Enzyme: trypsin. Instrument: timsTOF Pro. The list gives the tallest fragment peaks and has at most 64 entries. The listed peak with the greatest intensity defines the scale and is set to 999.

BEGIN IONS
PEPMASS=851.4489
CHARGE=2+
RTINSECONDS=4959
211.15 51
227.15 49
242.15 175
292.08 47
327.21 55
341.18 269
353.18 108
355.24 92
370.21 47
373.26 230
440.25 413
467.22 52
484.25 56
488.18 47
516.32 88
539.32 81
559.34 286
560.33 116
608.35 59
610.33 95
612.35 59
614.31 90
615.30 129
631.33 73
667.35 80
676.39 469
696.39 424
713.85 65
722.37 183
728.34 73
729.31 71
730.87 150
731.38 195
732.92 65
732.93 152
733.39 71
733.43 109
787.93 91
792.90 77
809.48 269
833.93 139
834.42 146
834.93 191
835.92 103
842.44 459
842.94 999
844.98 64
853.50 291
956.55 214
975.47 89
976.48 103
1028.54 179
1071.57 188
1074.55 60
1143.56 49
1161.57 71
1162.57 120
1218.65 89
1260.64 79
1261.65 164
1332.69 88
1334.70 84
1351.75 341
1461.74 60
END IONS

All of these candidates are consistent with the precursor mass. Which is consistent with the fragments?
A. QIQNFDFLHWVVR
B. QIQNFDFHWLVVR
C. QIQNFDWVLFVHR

QIQNFDFLHWVVR, option A. How many b and y ions does each candidate match? 13 for A, 11 for B and 9 for C.

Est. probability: 0.99
Peak labels: [(373.26, "y3"), (559.34, "y4"), (696.39, "y5"), (809.48, "y6"), (956.55, "y7"), (1071.57, "y8"), (1218.65, "y9"), (1332.69, "y10"), (730.87, "y11^2+"), (242.15, "b2"), (370.21, "b3"), (484.25, "b4"), (1143.56, "b9"), (722.37, "y11-NH3^2+"), (353.18, "b3-NH3"), (467.22, "b4-NH3"), (728.34, "b6-H2O"), (842.44, "precursor-H2O^2+"), (842.94, "precursor-NH3^2+"), (731.38, "y11^2+ iso1")]